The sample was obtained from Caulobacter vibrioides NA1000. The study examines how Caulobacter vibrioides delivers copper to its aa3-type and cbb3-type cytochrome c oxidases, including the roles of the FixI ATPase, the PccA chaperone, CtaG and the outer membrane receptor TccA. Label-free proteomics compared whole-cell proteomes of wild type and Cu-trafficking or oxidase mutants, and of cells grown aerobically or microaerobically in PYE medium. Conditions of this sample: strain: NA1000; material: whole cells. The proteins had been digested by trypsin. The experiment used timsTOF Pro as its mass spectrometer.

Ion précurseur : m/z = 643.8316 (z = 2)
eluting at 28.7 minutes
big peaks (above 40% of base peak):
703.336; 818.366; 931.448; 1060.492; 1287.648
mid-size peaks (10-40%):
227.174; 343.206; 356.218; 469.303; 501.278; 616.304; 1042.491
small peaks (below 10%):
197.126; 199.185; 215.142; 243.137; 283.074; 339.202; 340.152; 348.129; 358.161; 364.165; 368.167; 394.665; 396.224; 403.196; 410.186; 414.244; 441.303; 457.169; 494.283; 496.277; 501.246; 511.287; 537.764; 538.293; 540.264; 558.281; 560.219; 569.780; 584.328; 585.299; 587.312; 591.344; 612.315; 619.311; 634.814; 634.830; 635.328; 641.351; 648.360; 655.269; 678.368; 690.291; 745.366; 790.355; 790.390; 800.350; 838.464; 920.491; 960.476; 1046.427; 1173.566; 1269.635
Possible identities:
1. LIEIDSDSAPAR (confident, 99%)
Molecular formula: C54H91N15O21; Precursor mass error: -2.1 ppm; Explained intensity: 67%; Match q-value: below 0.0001; Species: Caulobacter vibrioides; Neutral mass: 1285.649 Da
Annotation: b2 (227.17), internal-EID-18 (340.15), y3 (343.21), b3 (356.22), internal-EID (358.16), y4 (414.24), b4 (469.30), y5 (501.28), b5 (584.33), y6 (616.30), parent-18^2 (634.83), parent-17^2 (635.33), y7 (703.34), y8-18 (800.35), y8 (818.37), y9 (931.45), y10-18 (1042.49), y10 (1060.49), y11 (1173.57)